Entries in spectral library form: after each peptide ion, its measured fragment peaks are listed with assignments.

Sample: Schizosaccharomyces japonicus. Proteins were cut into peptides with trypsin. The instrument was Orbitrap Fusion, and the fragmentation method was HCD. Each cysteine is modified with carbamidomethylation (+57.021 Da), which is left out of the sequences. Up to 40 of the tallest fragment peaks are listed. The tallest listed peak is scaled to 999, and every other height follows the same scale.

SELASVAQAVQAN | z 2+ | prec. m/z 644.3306
pic 120.080 intensité 179
pic 133.060 intensité 578 = y1
pic 173.470 intensité 869
pic 188.070 intensité 211
pic 200.102 intensité 240
pic 204.098 intensité 413 = y2
pic 217.081 intensité 414 = b2
pic 228.132 intensité 200
pic 299.171 intensité 362 = VAQ internal
pic 314.145 intensité 297 = y3-18
pic 330.165 intensité 490 = b3
pic 332.157 intensité 303 = y3
pic 370.209 intensité 351 = VAQA internal
pic 401.204 intensité 418 = b4
pic 431.225 intensité 205 = y4
pic 470.222 intensité 181 = b5-18
pic 498.261 intensité 316
pic 502.262 intensité 155 = y5
pic 551.278 intensité 180
pic 569.296 intensité 442 = b6-18
pic 587.311 intensité 178
pic 629.047 intensité 153
pic 640.322 intensité 406
pic 640.562 intensité 413
pic 665.666 intensité 925
pic 666.001 intensité 999
pic 666.333 intensité 362
pic 720.355 intensité 207
pic 737.431 intensité 157
pic 753.041 intensité 257
pic 786.372 intensité 161
pic 791.055 intensité 286
pic 791.391 intensité 737
pic 791.723 intensité 475
pic 810.721 intensité 216
pic 816.454 intensité 278
pic 839.418 intensité 439 = b9-18
pic 842.415 intensité 286
pic 843.404 intensité 359
pic 857.438 intensité 474 = b9
How sure: firm, 99%

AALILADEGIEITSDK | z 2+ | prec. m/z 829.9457
pic 120.080 intensité 76
pic 173.471 intensité 537
pic 193.723 intensité 80
pic 227.176 intensité 95
pic 228.132 intensité 97
pic 256.166 intensité 307 = b3
pic 279.132 intensité 115
pic 292.130 intensité 151
pic 298.211 intensité 130 = ALI internal
pic 341.256 intensité 86 = a4
pic 369.251 intensité 293 = b4
pic 400.795 intensité 84
pic 413.236 intensité 81
pic 421.167 intensité 80
pic 440.285 intensité 97
pic 450.221 intensité 208 = y4
pic 523.347 intensité 88
pic 540.249 intensité 103
pic 546.765 intensité 147
pic 563.302 intensité 106 = y5
pic 568.241 intensité 126
pic 692.339 intensité 143 = y6
pic 739.732 intensité 87
pic 751.314 intensité 85
pic 821.023 intensité 236
pic 821.538 intensité 125
pic 862.460 intensité 189 = y8
pic 868.421 intensité 127
pic 868.903 intensité 125
pic 928.385 intensité 87
pic 991.498 intensité 154 = y9
pic 1037.457 intensité 81
pic 1069.432 intensité 89
pic 1092.519 intensité 999
pic 1093.547 intensité 92
pic 1106.516 intensité 371 = y10
pic 1177.556 intensité 649 = y11
pic 1203.571 intensité 115
pic 1290.644 intensité 451 = y12
pic 1291.626 intensité 127
How sure: firm, 99%